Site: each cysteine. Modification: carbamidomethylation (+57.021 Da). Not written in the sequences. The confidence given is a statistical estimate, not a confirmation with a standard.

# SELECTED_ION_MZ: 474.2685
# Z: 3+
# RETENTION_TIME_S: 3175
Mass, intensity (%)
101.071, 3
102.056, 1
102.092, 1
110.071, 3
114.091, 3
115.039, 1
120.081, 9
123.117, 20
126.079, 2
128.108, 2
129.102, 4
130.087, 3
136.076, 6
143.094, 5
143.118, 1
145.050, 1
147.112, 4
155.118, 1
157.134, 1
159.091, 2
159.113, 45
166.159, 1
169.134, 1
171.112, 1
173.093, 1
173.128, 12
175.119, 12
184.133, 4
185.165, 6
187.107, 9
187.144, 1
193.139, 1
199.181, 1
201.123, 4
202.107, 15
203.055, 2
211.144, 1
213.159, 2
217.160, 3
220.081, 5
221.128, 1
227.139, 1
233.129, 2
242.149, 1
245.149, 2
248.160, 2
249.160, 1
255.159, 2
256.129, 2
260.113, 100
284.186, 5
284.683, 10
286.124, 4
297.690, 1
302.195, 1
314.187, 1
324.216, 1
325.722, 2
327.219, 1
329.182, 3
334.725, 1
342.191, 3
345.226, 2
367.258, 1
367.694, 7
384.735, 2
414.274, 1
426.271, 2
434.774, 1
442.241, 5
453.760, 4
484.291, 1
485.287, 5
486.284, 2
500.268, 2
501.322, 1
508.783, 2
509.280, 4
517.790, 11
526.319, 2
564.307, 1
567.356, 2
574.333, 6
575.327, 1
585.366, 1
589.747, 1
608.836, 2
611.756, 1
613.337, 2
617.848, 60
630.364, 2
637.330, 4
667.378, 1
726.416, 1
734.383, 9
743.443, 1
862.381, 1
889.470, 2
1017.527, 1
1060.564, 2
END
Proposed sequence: SVSIQYLEAVRR
Match probability: 0.99
Elemental formula: C62H105N19O19 | Theoretical neutral mass: 1419.7834 Da | Matched intensity: 35% | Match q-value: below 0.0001 | Order taken from the database: A9-R11
Peak assignments: 175.119 = y_1, 501.322 = y_4, 630.364 = y_5, 743.443 = y_6, 453.760 = y_7 2+, 517.790 = y_8 2+, 574.333 = y_9 2+, 617.848 = y_10 2+, 667.378 = y_11 2+, 187.107 = b_2, 314.187 = y_2-NH3, 484.291 = y_4-NH3, 613.337 = y_5-NH3, 726.416 = y_6-NH3, 508.783 = y_8-H2O 2+, 509.280 = y_8-NH3 2+, 608.836 = y_10-H2O 2+, 256.129 = b_3-H2O, 159.113 = a_2, 329.182 = internal-SIQ, 101.071 = immonium Q, 102.056 = immonium E, 136.076 = immonium Y

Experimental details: The sample was prepared from Mus musculus. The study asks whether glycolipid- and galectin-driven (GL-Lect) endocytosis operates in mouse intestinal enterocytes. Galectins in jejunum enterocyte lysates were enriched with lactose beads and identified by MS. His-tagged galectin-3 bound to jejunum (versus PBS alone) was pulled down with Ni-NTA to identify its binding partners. Recorded for this sample: strain: C57BL/6; material: jejunum enterocytes. Digest: trypsin. Ion dissociation was performed by HCD.